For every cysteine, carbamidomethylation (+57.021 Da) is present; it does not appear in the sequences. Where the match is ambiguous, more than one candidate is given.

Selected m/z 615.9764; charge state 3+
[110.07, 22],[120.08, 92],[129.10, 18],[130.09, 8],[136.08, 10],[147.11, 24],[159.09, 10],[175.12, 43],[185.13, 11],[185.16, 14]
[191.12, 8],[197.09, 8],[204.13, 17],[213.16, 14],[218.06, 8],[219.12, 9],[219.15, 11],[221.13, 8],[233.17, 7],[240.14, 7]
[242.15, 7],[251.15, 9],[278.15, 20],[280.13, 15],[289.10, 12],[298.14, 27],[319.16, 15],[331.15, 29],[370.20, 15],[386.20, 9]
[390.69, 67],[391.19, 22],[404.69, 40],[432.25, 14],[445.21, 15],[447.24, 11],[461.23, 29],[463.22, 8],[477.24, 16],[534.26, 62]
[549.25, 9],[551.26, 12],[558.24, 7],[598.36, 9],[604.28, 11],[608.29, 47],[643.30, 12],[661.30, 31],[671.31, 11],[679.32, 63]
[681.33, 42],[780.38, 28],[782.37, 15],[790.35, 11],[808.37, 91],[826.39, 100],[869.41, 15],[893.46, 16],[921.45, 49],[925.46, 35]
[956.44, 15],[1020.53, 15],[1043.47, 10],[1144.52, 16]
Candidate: HLHSEGFLVFAGCLMK
Probability correct: 99%
Formula: C84H128N22O21S2
Calculated mass: 1844.9066 Da
Precursor error: +0.4 ppm
Bond coverage: 11 of 15
Protein: D-beta-hydroxybutyrate dehydrogenase, mitochondrial (BDH1, Q02337)
Residues: 74-89
Taxon: Bos taurus
Precursor neutral mass: 1844.907 Da
Residues the ladder does not order: H1-L2, H3-E5, C13-L14
Fragment ions: Imm-H (110.07) | Imm-F (120.08) | y1-H2O (129.10) | y1-NH3 (130.09) | y1 (147.11) | int. LV-CO (185.16) | int. LV (213.16) | int. GC (218.06) | b2 (251.15) | y2 (278.15) | int. AGC (289.10) | b6 2+ (331.15) | b3-H2O (370.20) | b7 2+ (404.69) | b8 2+ (461.23) | y4 (551.26) | b5 (604.28) | y5 (608.29) | b6-H2O (643.30) | b6 (661.30) | y6 (679.32) | a7 (780.38) | b7-H2O (790.35) | b7 (808.37) | y7 (826.39) | a8 (893.46) | b8 (921.45) | y8 (925.46) | b9 (1020.53)

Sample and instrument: Sample source (organism): Bos taurus. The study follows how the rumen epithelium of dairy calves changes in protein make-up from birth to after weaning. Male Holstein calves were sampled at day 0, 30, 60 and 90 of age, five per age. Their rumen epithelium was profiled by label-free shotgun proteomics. Sample conditions: strain: Holstein; material: rumen epithelium. The protein sample was treated with trypsin for digestion. The instrument in this experiment was Q Exactive HF; ions were fragmented by HCD.